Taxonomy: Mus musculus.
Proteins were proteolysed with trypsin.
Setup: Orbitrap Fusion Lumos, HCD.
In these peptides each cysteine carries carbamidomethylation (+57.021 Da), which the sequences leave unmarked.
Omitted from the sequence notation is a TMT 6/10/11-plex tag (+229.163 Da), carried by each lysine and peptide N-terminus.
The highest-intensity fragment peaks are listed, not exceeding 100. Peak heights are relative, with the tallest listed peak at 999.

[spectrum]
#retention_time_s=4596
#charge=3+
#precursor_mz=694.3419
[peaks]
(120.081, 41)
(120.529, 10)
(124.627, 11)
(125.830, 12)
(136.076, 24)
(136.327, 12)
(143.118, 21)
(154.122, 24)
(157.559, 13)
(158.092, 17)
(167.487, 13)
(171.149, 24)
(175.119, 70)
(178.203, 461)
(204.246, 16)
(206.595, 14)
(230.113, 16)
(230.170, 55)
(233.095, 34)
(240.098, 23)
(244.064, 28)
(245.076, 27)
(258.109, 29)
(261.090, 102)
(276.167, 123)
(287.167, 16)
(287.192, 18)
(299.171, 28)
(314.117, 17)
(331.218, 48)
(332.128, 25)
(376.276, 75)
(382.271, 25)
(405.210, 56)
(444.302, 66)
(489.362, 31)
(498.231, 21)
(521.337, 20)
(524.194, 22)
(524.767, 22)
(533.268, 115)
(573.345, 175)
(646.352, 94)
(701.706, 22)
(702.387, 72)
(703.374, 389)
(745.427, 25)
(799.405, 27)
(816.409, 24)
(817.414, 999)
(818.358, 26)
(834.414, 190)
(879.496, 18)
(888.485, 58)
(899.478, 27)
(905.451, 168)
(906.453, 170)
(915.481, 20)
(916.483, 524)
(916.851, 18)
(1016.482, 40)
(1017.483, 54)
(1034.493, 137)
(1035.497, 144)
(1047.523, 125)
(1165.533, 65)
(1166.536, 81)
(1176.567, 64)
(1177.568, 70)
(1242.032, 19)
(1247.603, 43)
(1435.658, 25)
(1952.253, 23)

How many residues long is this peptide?
Length: 16 residues.

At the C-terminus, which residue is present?
The residue is arginine (R).

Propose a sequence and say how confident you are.
TLEEDVMEAMGIQETR
Estimated probability: 99%
Alternative assignments: none

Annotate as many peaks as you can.
158.092 y1-NH3; 175.119 y1; 230.113 int. QE-CO; 230.170 tag ion; 233.095 int. ME-CO; 240.098 int. QE-H2O; 245.076 int. ED; 258.109 int. QE; 261.090 int. ME; 276.167 y2; 299.171 int. GIQ; 314.117 int. MEA-H2O; 331.218 b1; 332.128 int. MEA; 405.210 y3; 444.302 b2; 533.268 y4; 573.345 b3; 646.352 y5; 702.387 b4; 703.374 y6; 799.405 b5-H2O; 816.409 y7-H2O; 817.414 b5; 834.414 y7; 888.485 a6; 905.451 y8; 906.453 y8 iso1; 916.483 b6; 1016.482 y9-H2O; 1034.493 y9; 1035.497 y9 iso1; 1047.523 b7; 1165.533 y10; 1166.536 y10 iso1; 1176.567 b8; 1177.568 b8 iso1; 1247.603 b9; 1435.658 b11